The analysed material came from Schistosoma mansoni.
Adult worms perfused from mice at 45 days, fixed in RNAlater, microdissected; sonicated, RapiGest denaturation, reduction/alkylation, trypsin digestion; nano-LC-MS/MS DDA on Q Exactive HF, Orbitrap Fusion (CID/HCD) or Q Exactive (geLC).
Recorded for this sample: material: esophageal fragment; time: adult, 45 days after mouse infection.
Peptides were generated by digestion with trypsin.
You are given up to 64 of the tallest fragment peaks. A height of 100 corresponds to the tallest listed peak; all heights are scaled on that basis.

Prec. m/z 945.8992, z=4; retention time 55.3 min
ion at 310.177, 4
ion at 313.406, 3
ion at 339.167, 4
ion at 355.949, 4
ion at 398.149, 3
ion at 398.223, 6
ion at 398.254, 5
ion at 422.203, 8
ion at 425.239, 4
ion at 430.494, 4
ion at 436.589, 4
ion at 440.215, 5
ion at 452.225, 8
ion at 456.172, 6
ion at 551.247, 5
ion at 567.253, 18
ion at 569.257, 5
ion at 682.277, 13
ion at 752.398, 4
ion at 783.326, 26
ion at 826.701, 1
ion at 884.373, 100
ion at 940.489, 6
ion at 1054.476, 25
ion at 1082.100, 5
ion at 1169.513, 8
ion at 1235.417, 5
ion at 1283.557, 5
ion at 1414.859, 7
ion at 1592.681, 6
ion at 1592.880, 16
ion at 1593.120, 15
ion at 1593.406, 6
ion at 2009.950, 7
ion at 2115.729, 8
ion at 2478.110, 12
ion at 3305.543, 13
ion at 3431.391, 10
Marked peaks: y3 = 452.225 | y4 = 567.253 | y5 = 682.277 | y6 = 783.326 | y7 = 884.373 | y9 = 1054.476 | y10 = 1169.513 | y11 = 1283.557 | b3-NH3 = 339.167 | b4-NH3 = 440.215 | b5-NH3 = 569.257
Potential peptides:
1. QINTEYDESFLSHTNIDDNNM(ox)NDGITTDDYNR (prob. 0.90)
Monoisotopic mass: 3779.5765 Da; Explained intensity: 55%; Bond coverage: 8 of 31; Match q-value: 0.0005; Protein match: Erythrocyte membrane protein, putative (A0A5K4F7L8); Residues: 1488-1519; Organism: Schistosoma mansoni; Residues whose order the peaks leave open: Q1-M21, G24-I25, Y30-R32